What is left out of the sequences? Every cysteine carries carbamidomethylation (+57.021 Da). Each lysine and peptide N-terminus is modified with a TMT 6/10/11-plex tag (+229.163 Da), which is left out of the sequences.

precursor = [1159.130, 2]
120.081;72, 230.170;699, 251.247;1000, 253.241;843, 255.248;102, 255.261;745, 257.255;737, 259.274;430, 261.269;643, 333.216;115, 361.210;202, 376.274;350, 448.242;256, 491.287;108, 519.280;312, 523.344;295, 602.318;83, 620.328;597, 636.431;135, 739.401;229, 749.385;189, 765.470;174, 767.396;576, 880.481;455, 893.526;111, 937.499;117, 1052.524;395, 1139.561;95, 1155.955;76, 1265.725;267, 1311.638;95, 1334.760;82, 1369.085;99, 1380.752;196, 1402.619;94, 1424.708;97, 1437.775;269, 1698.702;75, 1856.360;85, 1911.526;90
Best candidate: MSATFIGN(deam)STAIQELFK
Est. probability: 0.50
Alternatives: MSATFIGN(deam)STAIQEIFK, probability 0.50
Leucine and isoleucine cannot be told apart here.
Precursor neutral mass: 2316.245 Da
Assignments (first sequence):
tag ion: 230.170
b4: 620.328
b5: 767.396
b6: 880.481
b8: 1052.524
y1: 376.274
b3: 519.280
y2: 523.344
y11: 1437.775
y9: 1265.725
b2: 448.242
a5: 739.401
b1: 361.210
y10: 1380.752
b5-18: 749.385
y4: 765.470
y3: 636.431
b7: 937.499
a1: 333.216
y5: 893.526
a3: 491.287
b11: 1311.638
b9: 1139.561
b4-18: 602.318
Imm-F: 120.081

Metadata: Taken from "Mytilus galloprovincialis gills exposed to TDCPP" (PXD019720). In terms of species, the sample is from Mytilus galloprovincialis. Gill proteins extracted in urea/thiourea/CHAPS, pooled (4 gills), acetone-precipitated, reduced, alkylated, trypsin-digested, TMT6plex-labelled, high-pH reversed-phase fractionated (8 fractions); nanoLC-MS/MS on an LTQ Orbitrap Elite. The sample: run type: fraction series; material: gills; mixed conditions: control, solvent control (acetone) and TDCPP 10 µg/L at 7 and 28 days; extract: high pH reversed-phase peptide fraction; fraction: fraction 7. Enzymatic digestion was performed using trypsin. Instrument used: LTQ Orbitrap Elite.